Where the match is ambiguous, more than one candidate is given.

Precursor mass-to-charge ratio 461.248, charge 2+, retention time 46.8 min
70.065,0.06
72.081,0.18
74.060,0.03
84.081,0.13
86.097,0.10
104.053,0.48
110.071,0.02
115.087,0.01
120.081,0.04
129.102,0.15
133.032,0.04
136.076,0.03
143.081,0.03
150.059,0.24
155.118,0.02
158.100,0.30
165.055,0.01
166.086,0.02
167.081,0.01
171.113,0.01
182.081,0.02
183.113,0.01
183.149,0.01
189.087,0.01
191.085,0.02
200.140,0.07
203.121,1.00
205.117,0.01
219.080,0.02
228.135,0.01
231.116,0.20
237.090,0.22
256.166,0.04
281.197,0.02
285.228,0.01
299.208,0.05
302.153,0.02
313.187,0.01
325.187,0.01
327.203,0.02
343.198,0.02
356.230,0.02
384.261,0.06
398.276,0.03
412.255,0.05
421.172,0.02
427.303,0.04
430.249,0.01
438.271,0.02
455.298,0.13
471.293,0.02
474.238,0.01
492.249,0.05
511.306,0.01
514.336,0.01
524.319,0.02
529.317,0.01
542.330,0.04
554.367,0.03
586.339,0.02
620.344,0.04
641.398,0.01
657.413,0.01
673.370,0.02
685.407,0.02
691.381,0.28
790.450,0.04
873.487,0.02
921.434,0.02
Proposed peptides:
- MVAKVGVSM, 99%
Mods: none
Molecular formula: C39H72N10O11S2
Protein match: Transmembrane protein 14C (TMEM14C, Q9P0S9)
Location: 99-107
Organism: Homo sapiens
Peak identities: 203.12: a2; 104.05: immonium M; 691.38: y7; 150.06: y1; 237.09: y2; 231.12: b2; 72.08: immonium V; 84.08: immonium K-NH3; 200.14: AK internal; 384.26: KVGV internal; 299.21: VAK internal; 492.25: y5; 790.45: y8; 620.34: y6; 256.17: VGV internal; 398.28: VAKV internal; 356.23: AKVG internal; 673.37: y7-H2O; 343.20: VGVS internal; 685.41: b7; 219.08: y2-H2O; 302.15: b3; 586.34: b6; 529.32: b5; 511.31: b5-H2O; 657.41: a7; 171.11: VA internal; 474.24: y5-H2O; 430.25: b4

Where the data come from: Organisms in this study: Homo sapiens and Human immunodeficiency virus 1. Recorded for this sample: strain: CD4.221-C*12:02; material: B lymphoblastoid cells; treatment: HIV-1 NL4-3 PolV472A infection; genotype: virus Pol V472A mutant; time: 3 days post infection; extract: HLA class I peptides (W6/32 immunoprecipitation); fraction: even fraction pool. No protease was added before measurement. The measurements were made on Q Exactive HF.